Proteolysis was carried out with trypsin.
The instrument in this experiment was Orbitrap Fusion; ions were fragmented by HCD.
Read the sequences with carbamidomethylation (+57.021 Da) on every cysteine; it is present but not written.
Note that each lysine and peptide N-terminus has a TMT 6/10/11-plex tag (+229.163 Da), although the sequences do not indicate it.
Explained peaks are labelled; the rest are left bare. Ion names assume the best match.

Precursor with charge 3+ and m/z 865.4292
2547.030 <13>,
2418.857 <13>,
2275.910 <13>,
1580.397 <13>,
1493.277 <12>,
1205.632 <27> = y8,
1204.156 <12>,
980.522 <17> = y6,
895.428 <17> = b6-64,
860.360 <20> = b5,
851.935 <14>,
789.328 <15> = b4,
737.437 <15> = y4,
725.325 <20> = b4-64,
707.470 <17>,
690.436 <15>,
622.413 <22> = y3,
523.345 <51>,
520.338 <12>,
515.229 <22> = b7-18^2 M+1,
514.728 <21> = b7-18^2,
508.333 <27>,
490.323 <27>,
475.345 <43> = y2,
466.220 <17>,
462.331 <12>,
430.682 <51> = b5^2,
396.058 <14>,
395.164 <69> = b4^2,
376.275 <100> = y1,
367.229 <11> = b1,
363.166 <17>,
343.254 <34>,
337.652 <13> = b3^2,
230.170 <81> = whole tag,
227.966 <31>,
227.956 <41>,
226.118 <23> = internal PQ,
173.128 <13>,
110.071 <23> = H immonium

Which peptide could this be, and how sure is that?
HCM[Oxidation]DAVSLETPQENDFVK, 99%

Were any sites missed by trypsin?
None were missed.

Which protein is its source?
RE43931p (Dmel\CG6055, Q9VM07), residues 76 to 93.

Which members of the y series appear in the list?
y1, y2, y3, y4, y6 and y8.

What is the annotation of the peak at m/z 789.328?
Peak at m/z 789.328, assigned b4: the first 4 residues (HCMD), charge 1+.